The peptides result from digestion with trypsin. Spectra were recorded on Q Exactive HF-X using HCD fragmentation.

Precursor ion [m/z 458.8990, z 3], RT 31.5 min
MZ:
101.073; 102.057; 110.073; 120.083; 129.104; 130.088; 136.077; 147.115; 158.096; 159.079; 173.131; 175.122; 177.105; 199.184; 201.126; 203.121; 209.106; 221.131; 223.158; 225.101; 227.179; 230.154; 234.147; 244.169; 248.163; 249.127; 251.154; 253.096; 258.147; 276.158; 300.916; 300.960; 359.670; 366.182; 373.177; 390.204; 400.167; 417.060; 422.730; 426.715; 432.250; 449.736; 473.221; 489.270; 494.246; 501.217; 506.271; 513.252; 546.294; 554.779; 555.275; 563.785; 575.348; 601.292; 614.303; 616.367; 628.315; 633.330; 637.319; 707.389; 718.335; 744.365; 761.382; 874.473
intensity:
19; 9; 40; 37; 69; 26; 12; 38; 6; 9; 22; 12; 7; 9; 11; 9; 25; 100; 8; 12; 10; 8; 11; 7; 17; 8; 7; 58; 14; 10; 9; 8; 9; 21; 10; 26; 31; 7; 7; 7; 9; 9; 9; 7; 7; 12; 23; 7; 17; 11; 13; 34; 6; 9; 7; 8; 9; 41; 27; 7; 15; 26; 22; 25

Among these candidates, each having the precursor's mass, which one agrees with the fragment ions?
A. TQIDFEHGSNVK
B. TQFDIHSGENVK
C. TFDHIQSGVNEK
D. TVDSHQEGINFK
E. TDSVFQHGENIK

The peptide is TFDHIQSGVNEK (C). For the b and y ions, the match counts are 2 for A, 5 for B, 14 for C, 3 for D and 3 for E.

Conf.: almost certain, 99%
Peaks accounted for: 221.131 a2, 129.104 y1-H2O, 253.096 int. DH, 633.330 y6, 110.073 imm H, 147.115 y1, 120.083 imm F, 563.785 y10^2+, 400.167 int. FDH, 637.319 y11^2+, 744.365 y7-NH3, 130.088 y1-NH3, 390.204 y3, 874.473 y8, 506.271 y9^2+, 761.382 y7, 366.182 int. DHI, 101.073 imm Q, 546.294 y5, 258.147 y2-H2O, 555.275 y10-NH3^2+, 225.101 int. DH-CO, 501.217 b4, 554.779 y10-H2O^2+, 276.158 y2, 373.177 y3-NH3, 473.221 a4, 102.057 imm E, 628.315 y11-H2O^2+, 223.158 int. HI-CO, 249.127 b2, 513.252 int. FDHI, 251.154 int. HI, 489.270 y4, 614.303 b5